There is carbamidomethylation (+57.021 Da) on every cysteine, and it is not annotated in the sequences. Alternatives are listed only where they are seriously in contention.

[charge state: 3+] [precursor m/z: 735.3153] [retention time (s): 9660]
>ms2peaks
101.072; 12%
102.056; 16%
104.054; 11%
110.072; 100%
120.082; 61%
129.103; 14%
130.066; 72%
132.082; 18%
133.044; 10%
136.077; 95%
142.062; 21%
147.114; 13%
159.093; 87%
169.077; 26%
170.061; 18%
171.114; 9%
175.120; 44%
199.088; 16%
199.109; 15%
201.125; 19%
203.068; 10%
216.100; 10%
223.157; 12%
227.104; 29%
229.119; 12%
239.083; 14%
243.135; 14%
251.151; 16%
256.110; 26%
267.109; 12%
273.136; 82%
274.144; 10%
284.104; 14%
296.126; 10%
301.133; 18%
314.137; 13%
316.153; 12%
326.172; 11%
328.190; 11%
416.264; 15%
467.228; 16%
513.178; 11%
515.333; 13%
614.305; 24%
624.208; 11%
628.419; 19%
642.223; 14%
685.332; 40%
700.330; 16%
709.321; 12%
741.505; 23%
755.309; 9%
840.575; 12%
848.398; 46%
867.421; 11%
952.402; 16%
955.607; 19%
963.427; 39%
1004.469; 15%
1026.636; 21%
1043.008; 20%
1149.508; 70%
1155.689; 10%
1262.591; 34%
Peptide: NWEDMEHLWDYAFYER, 99%
Chemical formula: C102H130N24O30S
Monoisotopic mass: 2202.9105 Da
Intensity explained: 55%
Bond coverage: 9 of 15
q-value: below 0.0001
From protein: Actin-related protein 2 (ARP2, A0A1D8PTX1)
Protein positions: 81-96
Species: Candida albicans
Order not shown by the fragments: N1-W2, E3-E6, A12-F13, Y14-E15
Fragment matches:
  102.056 imm(E)
  104.054 imm(M)
  110.072 imm(H)
  120.082 imm(F)
  136.077 imm(Y)
  159.093 imm(W)
  175.120 y1
  223.157 HL-CO internal
  251.151 HL internal
  267.109 EH internal
  273.136 a2
  284.104 b2-NH3
  301.133 b2
  467.228 y3
  513.178 DMEH internal
  685.332 y5
  700.330 y10²⁺
  848.398 y6
  952.402 y14²⁺
  963.427 y7
  1149.508 y8
  1262.591 y9
Probably mixed in: SDLEADVLLVAIGR [z=2] - b2 203.068, b3 316.153, y4 416.264, y5 515.333, y6 628.419, y7 741.505, y8 840.575, y10 1026.636, y11 1155.689

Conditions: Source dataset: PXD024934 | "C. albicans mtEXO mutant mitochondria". Organism of origin: Candida albicans. Conditions of this sample: material: isolated mitochondria; extract: FASP trypsin digest. Digestion protease: trypsin. Acquisition: HCD on LTQ Orbitrap Elite.